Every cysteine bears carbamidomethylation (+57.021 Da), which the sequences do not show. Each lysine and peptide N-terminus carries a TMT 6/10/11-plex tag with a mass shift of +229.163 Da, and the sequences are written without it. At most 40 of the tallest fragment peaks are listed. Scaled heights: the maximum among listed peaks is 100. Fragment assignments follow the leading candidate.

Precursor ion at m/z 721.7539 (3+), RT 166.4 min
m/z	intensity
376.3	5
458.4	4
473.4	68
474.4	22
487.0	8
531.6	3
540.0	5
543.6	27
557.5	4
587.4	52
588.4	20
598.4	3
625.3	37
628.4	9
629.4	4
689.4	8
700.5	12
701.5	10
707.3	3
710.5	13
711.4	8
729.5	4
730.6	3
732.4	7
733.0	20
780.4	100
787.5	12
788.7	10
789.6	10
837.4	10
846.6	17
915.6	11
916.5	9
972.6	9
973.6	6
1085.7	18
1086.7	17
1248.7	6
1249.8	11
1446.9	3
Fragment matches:
| m/z | ion |
|---|---|
| 376.3 | y1 |
| 473.4 | y2 |
| 474.4 | y2 iso1 |
| 487.0 | b8^2 |
| 540.0 | y7^2 |
| 543.6 | b9^2 |
| 557.5 | b3 |
| 587.4 | y3 |
| 588.4 | y3 iso1 |
| 625.3 | y9^2 or b10^2 |
| 628.4 | b4 |
| 629.4 | b4 iso1 |
| 700.5 | y4 |
| 729.5 | b5 |
| 732.4 | b12^2 |
| 780.4 | b13-H2O^2 |
| 787.5 | y5 |
| 915.6 | y6 or b7 |
| 972.6 | b8 |
| 973.6 | b8 iso1 |
| 1085.7 | b9 |
| 1446.9 | b12-NH3 |
Match: ITLATGEGLYQSINPK
ID confidence: very high, 99%
Runners-up: n/a
Calculated mass: 2162.2353 Da; Intensity explained: 73%; Source protein: Rieske domain-containing protein (RFESD, Q8TAC1); Residues: 87-102; Taxon: Homo sapiens; Observed mass: 2162.240 Da

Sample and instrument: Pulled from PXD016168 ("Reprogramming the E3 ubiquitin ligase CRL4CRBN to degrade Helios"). The sample was obtained from Homo sapiens. Recorded for this sample: run type: fraction series; strain: Jurkat; material: cells; health: T-cell acute lymphoblastic leukemia cell line; time: 4 hours; tmt channels: vehicle (DMSO) x3, ALV1 1 µM, ALV2 1 µM; fraction: 10. The proteins had been digested by trypsin. The peptide ions were fragmented by CID; the mass spectrometer was Orbitrap Fusion Lumos. MS2 resolution: low (0.5 m/z tolerance).